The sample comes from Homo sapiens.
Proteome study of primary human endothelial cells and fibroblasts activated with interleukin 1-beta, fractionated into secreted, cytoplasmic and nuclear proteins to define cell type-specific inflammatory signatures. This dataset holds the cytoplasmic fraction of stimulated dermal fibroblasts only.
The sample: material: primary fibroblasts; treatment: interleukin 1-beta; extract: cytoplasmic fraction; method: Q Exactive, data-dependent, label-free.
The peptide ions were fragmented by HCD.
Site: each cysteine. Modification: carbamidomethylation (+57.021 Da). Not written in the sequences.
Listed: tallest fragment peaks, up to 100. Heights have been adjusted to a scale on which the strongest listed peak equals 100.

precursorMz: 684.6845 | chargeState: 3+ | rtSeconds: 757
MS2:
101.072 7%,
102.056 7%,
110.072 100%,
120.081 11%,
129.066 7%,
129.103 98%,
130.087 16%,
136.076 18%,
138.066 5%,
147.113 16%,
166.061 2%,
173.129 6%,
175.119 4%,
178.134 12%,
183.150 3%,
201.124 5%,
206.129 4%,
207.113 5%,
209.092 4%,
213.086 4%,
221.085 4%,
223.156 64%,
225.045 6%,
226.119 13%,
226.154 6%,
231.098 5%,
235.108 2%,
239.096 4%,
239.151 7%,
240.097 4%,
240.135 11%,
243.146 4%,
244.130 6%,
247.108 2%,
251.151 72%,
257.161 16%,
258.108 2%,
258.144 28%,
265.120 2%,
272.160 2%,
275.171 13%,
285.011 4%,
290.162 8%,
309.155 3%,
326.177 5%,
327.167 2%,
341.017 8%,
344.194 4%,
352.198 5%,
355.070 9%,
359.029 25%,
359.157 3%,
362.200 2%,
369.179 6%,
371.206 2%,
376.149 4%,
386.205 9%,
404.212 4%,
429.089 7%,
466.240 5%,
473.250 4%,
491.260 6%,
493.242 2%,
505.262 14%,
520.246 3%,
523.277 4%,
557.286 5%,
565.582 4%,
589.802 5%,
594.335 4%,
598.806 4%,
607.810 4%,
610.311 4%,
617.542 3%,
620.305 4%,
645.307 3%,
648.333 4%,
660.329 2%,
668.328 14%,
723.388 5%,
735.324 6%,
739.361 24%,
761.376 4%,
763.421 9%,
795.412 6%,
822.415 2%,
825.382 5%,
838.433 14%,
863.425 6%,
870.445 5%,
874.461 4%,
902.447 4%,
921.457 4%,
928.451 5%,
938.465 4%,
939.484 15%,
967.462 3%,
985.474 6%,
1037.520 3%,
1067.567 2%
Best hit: HLTNKFEDKTVAYTEQK
Confidence: 99%
Mods: none
Molecular formula: C91H142N24O30
Share of listed intensity explained: 72%
Bonds covered: 15 of 16
Organism: Homo sapiens
Observed mass: 2051.032 Da
What each peak is: 147.113 y1, 275.171 y2, 404.212 y3, 505.262 y4, 668.328 y5, 739.361 y6, 838.433 y7, 939.484 y8, 1067.567 y9, 251.151 b2, 352.198 b3, 466.240 b4, 594.335 b5, 371.206 b6²⁺, 870.445 b7, 985.474 b8, 493.242 b8²⁺, 557.286 b9²⁺, 607.810 b10²⁺, 129.103 y1-H2O, 130.087 y1-NH3, 257.161 y2-H2O, 258.144 y2-NH3, 386.205 y3-H2O, 244.130 y4-H2O²⁺, 921.457 y8-H2O, 723.388 b6-H2O, 362.200 b6-H2O²⁺, 967.462 b8-H2O, 598.806 b10-H2O²⁺, 648.333 b11-H2O²⁺, 223.156 a2, 173.129 int. TV-CO, 201.124 int. TV, 207.113 int. AY-CO, 213.086 int. TE-H2O, 231.098 int. TE, 235.108 int. AY, 240.097 int. EQ-H2O, 243.146 int. NK, 247.108 int. YT-H2O, 258.108 int. EQ, 265.120 int. YT, 272.160 int. TVA, 344.194 int. TNK, 359.157 int. TEQ, 491.260 int. TNKF, 101.072 imm(Q), 102.056 imm(E), 110.072 imm(H), 120.081 imm(F), 136.076 imm(Y)